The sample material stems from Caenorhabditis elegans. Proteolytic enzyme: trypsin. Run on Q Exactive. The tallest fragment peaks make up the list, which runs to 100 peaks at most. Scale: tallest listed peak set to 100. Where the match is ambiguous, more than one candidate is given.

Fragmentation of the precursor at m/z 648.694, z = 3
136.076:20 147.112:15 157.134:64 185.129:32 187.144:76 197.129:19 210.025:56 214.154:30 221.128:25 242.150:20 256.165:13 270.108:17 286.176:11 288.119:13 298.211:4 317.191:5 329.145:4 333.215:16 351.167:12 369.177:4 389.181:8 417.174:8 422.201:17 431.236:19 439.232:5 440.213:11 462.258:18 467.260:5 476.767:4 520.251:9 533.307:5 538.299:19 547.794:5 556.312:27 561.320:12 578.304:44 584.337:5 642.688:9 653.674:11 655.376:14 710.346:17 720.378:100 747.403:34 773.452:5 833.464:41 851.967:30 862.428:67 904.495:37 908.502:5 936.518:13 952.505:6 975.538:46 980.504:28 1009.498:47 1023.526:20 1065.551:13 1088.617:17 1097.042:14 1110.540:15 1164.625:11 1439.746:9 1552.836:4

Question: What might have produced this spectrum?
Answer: QLGSAVGDKLAALAAFNAAR
Estimated probability: 0.99

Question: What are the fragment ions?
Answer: 317.191 (y3) | 431.236 (y4) | 578.304 (y5) | 720.378 (y7) | 833.464 (y8) | 904.495 (y9) | 975.538 (y10) | 1088.617 (y11) | 851.967 (y18²⁺) | 908.502 (y19²⁺) | 242.150 (b2) | 556.312 (b6) | 369.177 (b4-NH3) | 439.232 (b5-H2O) | 440.213 (b5-NH3) | 538.299 (b6-H2O) | 710.346 (b8-H2O) | 952.505 (b10-NH3) | 547.794 (b12-NH3²⁺) | 214.154 (a2) | 642.688 (precursor-H2O³⁺) | 256.165 (LAA internal)

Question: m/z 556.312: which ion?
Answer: m/z: 556.312 | Ion: b6 | Description: the first 6 residues (QLGSAV), charge 1+

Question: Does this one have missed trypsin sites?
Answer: 1, located after K9.